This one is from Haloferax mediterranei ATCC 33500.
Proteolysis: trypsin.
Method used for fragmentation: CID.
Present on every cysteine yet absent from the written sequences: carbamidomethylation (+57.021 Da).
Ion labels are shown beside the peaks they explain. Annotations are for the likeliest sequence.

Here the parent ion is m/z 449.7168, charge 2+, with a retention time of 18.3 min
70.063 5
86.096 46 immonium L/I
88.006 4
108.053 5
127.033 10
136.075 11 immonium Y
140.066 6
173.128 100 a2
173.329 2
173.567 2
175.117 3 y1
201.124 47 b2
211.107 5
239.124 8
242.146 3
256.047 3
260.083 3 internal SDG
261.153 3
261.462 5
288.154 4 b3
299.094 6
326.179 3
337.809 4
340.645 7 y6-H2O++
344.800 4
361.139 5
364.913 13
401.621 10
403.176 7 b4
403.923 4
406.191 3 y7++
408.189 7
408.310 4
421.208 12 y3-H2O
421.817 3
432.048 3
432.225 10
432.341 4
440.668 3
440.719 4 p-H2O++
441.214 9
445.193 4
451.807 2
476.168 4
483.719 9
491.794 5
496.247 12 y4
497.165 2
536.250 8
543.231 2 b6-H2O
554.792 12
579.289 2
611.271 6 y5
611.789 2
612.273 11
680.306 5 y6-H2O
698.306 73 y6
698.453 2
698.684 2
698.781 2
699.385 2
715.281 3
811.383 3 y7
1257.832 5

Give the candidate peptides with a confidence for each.
SLSDGTYR [0.99]